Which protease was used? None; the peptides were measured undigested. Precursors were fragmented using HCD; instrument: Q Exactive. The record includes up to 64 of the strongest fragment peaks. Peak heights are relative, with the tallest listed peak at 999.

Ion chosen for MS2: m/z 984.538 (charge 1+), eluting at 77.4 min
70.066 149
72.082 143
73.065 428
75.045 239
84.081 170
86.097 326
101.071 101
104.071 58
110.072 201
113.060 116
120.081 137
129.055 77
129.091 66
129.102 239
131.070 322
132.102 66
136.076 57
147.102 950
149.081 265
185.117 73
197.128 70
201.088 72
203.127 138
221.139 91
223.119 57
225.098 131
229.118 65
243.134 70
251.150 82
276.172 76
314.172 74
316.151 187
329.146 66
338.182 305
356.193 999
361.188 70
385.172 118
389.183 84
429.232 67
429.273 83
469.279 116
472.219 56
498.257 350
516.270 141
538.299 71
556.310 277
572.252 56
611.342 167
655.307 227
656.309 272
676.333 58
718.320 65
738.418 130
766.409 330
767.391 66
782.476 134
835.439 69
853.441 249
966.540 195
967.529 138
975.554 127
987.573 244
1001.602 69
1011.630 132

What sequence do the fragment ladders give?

The neutral mass calculated from the precursor m/z 984.538 and charge 1+ is 983.531 Da.

y ladder as read from the C-terminus, with water plus a proton (19.018) as the base:
y1 132.102: +113.084 = L/I
y3 356.193: +224.091 = possibly H + S (order not shown)
y4 469.279: +113.086 = L/I
y5 556.310: +87.031 = S
y7 782.476: +226.166 = a mass that would fit L/I + L/I
Delta (MH+ - last y): 202.06 = possibly A + M, or C + V, or D + S (order not shown)

b series, read from the N-terminus, starting from a proton (1.007):
b(n) 316.151: +315.144 = a stretch that the mass alone does not identify
b(n) 429.232: +113.081 = L/I
b(n) 516.270: +87.038 = S
b(n) 766.409: +250.139 = possibly H + L/I (order not shown)
b(n) 853.441: +87.032 = S
Spacing between the final b ion and MH+ minus water: 113.09 = L/I

Between the cleavages of b 316.151 and y 782.476, by the precursor mass: 113.08 = L/I
Between the cleavages of b 766.409 and y 356.193, by the precursor mass: 137.06 = H

That gives [202.06 Da]LLSLHSL; these steps do not settle the rest. Each L may be isoleucine.

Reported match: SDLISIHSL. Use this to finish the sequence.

SD weighs 202.059, for the gap of 202.06.
Whole peptide: calculated 983.529 Da, measured 983.531.

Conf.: high, 99%
Identified fragments:
- 86.10: L/I immonium
- 110.07: H immonium
- 132.10: y1
- 316.15: b3
- 338.18: y3-H2O
- 356.19: y3
- 429.23: b4
- 469.28: y4
- 498.26: b5-H2O
- 516.27: b5
- 538.30: y5-H2O
- 556.31: y5
- 611.34: b6-H2O
- 738.42: a7
- 766.41: b7
- 782.48: y7
- 835.44: b8-H2O
- 853.44: b8